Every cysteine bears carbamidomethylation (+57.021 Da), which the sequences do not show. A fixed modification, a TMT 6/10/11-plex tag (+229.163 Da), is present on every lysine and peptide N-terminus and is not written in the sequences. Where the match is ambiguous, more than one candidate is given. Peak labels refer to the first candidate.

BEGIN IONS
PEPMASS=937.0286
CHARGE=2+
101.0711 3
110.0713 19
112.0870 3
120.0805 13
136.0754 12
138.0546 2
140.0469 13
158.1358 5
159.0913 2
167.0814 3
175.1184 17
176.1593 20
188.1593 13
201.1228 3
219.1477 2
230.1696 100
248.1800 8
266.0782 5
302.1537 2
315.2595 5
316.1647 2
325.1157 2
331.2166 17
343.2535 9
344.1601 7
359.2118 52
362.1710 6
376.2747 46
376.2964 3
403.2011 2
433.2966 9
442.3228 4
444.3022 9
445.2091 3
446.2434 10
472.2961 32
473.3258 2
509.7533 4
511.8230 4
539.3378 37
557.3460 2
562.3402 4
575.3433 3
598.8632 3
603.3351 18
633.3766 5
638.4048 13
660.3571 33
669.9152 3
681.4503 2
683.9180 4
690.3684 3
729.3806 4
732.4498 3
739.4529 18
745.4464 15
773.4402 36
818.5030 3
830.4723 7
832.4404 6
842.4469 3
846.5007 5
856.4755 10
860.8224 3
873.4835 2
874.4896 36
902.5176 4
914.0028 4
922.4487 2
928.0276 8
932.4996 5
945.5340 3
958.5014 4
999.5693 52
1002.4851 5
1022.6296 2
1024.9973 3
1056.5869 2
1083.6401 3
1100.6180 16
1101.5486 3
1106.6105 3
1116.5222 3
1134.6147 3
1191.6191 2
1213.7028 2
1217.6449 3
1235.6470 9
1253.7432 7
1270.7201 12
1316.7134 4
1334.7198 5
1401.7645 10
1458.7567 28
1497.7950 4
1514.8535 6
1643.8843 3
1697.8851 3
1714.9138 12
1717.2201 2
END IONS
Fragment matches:
376.2747: y1 +K
539.3378: y2 +Y
638.4048: y3 +V
739.4529: y4 +T
902.5176: y5 +Y
999.5693: y6 +P
1100.6180: y7 +T
1213.7028: y8 +L
1270.7201: y9 +G
1401.7645: y10 +M
1514.8535: y11 +I
359.2118: b1 +E
472.2961: b2 +I
603.3351: b3 +M
660.3571: b4 +G
773.4402: b5 +L
874.4896: b6 +T
1134.6147: b8 +PY
1235.6470: b9 +T
1334.7198: b10 +V
1497.7950: b11 +Y
856.4755: b6-H2O
1217.6449: b9-H2O
1316.7134: b10-H2O
331.2166: a1
444.3022: a2
575.3433: a3
745.4464: a5
1106.6105: a8
928.0276: p-H2O++
201.1228: TV internal
302.1537: IMG internal
344.1601: TPY-H2O internal
362.1710: TPY internal
403.2011: MGLT internal
136.0754: Imm-Y
230.1696: tag ion
Assignment: EIMGLTPYTVYK 0.99
Mods: only the fixed ones
Chemical formula: C82[13C]8H143N15[15N]2O23S
Monoisotopic mass: 1872.0473 Da
Error: -2.5 ppm
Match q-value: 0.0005
Organism: Nematostella vectensis
Neutral mass: 1872.043 Da

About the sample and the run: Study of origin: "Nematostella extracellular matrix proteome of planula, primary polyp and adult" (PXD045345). The sample analysed here came from Nematostella vectensis. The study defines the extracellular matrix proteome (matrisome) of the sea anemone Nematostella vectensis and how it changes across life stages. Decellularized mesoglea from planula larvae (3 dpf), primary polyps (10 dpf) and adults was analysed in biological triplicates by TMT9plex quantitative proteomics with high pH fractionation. Recorded for this sample: material: decellularized mesoglea (extracellular matrix). The protease here was trypsin. Run on Q Exactive.